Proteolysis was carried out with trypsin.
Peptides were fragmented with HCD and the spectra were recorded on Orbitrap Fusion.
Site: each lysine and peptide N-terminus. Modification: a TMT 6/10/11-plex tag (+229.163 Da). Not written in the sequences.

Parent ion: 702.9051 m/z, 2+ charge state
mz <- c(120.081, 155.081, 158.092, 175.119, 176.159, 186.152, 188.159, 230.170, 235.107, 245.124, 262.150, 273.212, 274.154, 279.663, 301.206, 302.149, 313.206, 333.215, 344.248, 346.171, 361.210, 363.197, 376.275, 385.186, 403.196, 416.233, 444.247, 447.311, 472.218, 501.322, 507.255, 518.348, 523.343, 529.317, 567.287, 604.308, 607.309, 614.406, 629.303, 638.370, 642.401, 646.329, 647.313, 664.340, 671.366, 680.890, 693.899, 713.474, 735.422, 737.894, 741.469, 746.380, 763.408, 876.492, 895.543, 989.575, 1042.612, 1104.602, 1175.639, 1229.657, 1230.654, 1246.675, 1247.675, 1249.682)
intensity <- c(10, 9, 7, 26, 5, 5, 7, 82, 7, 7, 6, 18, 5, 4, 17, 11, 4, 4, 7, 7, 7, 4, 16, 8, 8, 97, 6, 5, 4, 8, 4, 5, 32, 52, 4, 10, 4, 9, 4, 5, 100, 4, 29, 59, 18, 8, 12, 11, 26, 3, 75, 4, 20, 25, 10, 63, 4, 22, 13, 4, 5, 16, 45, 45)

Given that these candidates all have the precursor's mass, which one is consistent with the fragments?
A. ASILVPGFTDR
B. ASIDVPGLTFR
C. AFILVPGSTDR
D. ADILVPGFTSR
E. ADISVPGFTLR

Chosen: D (ADILVPGFTSR).

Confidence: near certain
Explained peaks: 120.081 = F immonium; 155.081 = internal PG; 158.092 = y1-NH3; 175.119 = y1; 230.170 = cleaved tag; 245.124 = y2-NH3; 262.150 = y2; 273.212 = a1; 301.206 = b1; 302.149 = internal PGF; 346.171 = y3-NH3; 363.197 = y3; 403.196 = internal PGFT; 416.233 = b2; 501.322 = a3; 529.317 = b3; 567.287 = y5; 614.406 = a4; 642.401 = b4; 646.329 = y6-H2O; 647.313 = y6-NH3; 664.340 = y6; 693.899 = precursor-H2O++; 713.474 = a5; 741.469 = b5; 746.380 = y7-NH3; 763.408 = y7; 876.492 = y8; 895.543 = b7; 989.575 = y9; 1042.612 = b8; 1104.602 = y10